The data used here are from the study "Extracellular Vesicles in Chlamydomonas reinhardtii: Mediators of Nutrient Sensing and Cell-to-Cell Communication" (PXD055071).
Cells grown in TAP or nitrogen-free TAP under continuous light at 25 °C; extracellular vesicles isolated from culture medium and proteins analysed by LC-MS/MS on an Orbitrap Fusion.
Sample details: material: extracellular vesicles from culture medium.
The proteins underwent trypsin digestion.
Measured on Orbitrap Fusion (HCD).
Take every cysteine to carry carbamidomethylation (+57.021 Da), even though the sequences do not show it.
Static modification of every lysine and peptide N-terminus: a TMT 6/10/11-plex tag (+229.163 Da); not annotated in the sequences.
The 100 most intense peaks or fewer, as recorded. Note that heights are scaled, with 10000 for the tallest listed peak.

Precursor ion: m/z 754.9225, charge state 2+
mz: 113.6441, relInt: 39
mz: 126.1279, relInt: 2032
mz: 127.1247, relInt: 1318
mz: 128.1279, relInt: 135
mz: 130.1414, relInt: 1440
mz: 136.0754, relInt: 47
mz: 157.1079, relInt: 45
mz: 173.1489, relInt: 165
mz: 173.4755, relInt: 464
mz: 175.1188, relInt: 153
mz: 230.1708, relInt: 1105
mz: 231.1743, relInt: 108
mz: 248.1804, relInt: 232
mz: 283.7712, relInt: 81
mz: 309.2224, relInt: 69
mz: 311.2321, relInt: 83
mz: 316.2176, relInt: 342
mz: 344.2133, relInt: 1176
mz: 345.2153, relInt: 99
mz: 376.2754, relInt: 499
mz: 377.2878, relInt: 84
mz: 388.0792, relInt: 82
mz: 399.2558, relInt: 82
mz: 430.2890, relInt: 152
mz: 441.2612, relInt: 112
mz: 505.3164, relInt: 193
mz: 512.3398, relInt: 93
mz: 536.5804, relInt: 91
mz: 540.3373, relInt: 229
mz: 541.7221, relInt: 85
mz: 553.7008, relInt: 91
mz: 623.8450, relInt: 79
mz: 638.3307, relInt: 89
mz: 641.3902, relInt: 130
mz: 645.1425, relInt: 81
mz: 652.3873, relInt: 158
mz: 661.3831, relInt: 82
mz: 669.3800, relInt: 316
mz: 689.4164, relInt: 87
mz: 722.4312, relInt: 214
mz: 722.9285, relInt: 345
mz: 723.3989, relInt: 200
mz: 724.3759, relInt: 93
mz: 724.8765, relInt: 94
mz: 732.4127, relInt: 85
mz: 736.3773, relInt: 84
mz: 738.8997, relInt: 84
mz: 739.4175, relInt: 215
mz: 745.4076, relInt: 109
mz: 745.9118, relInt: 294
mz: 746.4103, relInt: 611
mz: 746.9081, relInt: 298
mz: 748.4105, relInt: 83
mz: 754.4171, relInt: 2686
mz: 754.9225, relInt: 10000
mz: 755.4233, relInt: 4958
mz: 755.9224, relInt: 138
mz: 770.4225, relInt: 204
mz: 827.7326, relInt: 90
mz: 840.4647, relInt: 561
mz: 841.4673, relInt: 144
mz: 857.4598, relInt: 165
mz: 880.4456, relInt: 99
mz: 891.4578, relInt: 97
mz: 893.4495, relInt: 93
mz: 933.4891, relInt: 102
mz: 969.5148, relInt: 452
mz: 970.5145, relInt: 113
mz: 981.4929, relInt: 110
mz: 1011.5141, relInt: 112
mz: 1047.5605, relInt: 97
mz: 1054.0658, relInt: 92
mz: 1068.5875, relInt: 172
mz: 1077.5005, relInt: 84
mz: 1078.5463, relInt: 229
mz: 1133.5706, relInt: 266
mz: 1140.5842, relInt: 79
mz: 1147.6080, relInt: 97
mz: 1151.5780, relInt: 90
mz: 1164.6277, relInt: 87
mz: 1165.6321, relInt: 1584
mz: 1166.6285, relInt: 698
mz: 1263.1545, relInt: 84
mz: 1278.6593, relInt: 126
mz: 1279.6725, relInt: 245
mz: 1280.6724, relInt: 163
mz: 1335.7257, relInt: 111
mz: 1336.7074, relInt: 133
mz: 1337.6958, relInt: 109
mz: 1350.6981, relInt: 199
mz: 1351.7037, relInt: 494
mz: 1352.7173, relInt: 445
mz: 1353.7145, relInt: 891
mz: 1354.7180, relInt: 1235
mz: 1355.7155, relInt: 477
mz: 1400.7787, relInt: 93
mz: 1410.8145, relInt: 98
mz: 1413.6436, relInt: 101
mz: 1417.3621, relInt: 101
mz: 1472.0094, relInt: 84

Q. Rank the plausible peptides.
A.
1. NPVETSFEK (prob. 0.99)

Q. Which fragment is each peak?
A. 126.1279 (reporter) | 127.1247 (reporter) | 128.1279 (reporter) | 130.1414 (reporter) | 230.1708 (cleaved tag) | 231.1743 (cleaved tag M+1) | 316.2176 (a1) | 344.2133 (b1) | 345.2153 (b1 M+1) | 376.2754 (y1) | 441.2612 (b2) | 505.3164 (y2) | 512.3398 (a3) | 540.3373 (b3) | 652.3873 (y3) | 669.3800 (b4) | 739.4175 (y4) | 745.9118 (precursor-H2O^2) | 746.4103 (precursor-NH3^2) | 746.9081 (precursor-NH3^2 M+1) | 754.9225 (precursor^2) | 755.4233 (precursor^2 M+1) | 755.9224 (precursor^2 M+2) | 770.4225 (b5) | 840.4647 (y5) | 841.4673 (y5 M+1) | 857.4598 (b6) | 969.5148 (y6) | 970.5145 (y6 M+1) | 1068.5875 (y7) | 1133.5706 (b8) | 1147.6080 (y8-H2O) | 1165.6321 (y8) | 1166.6285 (y8 M+1)

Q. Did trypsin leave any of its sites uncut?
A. Zero missed sites.

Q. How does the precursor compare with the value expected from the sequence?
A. Error in ppm: +1.1 (calculated m/z 754.9217).

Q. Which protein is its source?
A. Photosystem I P700 chlorophyll a apoprotein A1 (psaA, P12154), residues 20 to 28.

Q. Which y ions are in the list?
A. y1, y2, y3, y4, y5, y6, y7 and y8.